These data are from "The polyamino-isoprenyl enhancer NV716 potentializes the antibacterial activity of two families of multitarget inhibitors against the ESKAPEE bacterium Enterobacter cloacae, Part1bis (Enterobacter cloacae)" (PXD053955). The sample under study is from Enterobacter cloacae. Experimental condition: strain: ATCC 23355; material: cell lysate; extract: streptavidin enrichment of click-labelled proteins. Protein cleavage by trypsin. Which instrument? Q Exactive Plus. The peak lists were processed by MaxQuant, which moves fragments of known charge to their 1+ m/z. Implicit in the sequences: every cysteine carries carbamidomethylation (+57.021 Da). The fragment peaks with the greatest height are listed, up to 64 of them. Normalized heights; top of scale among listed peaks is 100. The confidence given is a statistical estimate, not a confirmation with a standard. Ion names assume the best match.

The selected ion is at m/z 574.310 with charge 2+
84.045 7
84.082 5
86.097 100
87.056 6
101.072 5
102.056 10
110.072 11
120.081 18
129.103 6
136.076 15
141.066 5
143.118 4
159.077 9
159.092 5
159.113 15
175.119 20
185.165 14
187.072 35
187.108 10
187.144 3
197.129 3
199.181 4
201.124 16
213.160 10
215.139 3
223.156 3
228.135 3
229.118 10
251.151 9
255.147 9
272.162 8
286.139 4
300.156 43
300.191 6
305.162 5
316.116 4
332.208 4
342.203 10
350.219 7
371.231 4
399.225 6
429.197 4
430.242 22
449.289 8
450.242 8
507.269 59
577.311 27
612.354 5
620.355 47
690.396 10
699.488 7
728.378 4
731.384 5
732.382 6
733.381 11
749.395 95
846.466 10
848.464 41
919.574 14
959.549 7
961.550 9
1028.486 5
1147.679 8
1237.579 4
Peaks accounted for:
- y(1), 175.12
- y(4), 450.24
- y(5), 507.27
- y(6), 620.36
- y(7), 749.40
- y(8), 848.46
- y(9), 961.55
- b(2), 187.07
- b(3), 300.16
- b(4), 399.23
- y(2)-NH3, 305.16
- y(7)-H2O, 731.38
- a(2), 159.08
- a(3), 272.16
- a(4), 371.23
- internal LV-CO, 185.17
- internal VE-CO, 201.12
- internal LV, 213.16
- internal IGG, 228.14
- internal VE, 229.12
- internal ELV, 342.20
- imm(E-H2O), 84.05
- imm(L/I), 86.10
- imm(E), 102.06
- imm(F), 120.08
Peptide call: GELVEIGGAFR, probability 99%
Modifications: none
Elemental formula: C51H82N14O16
Theoretical neutral mass: 1146.6033 Da
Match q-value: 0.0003
Order taken from the database: G1-E2, G8-F10